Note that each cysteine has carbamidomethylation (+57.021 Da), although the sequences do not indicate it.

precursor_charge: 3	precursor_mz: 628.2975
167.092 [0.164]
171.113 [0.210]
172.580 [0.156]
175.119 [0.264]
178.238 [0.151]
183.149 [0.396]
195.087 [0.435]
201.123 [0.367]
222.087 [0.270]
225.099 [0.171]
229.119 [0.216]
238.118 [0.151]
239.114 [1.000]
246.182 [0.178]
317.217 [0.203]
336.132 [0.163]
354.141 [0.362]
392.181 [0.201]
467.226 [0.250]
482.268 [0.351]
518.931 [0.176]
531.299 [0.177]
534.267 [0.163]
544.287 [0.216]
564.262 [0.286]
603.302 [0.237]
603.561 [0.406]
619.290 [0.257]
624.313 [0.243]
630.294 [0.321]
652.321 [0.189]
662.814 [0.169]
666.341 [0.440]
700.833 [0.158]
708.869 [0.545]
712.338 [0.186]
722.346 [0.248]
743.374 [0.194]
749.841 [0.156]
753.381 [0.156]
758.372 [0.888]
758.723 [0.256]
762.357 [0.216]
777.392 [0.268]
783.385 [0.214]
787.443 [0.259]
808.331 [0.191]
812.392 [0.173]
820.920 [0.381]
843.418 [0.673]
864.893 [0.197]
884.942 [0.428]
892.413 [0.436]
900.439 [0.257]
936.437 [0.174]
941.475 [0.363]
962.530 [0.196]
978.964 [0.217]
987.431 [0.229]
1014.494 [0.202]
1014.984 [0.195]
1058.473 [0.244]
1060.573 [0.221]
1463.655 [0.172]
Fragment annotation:
201.123  y2-NH3
564.262  y4
666.341  y11(2+)
749.841  y12(2+)
758.372  y13-H3PO4(2+)
808.331  y6
843.418  y15-H3PO4(2+)
892.413  y15(2+)
936.437  y7
Peptide: VGLDS[+79.9663]PAKVKEDWCAK, 90%
PTMs: phosphorylation on S5
Formula: C79H128N21O28PS
Error: +0.6 ppm
Protein: Palmitoyltransferase ZDHHC23 (Zdhhc23, Q5Y5T3)
Position in protein: 238-253
Observed mass: 1881.871 Da
Order taken from the database: G2-D4, P6-V9, E11-D12, W13-K16
Apparently also in the isolation window: THDLYIQSHISENREEIEAVK/4 at m/z 628.57, with b2 239.114, y2 246.182, y3 317.217, b3 354.141, b4 467.226, b5 630.294, b6 743.374

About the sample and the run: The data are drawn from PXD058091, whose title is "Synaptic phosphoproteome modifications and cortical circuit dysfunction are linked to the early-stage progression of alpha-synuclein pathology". Source organism: Mus musculus. Recorded for this sample: strain: C57; material: sensorimotor cortex homogenate; treatment: alpha-synuclein preformed fibrils; time: 3 months post-injection; extract: phosphopeptide enrichment (PolyMAC). The digesting enzyme was trypsin. Acquired on Orbitrap Fusion Lumos with HCD.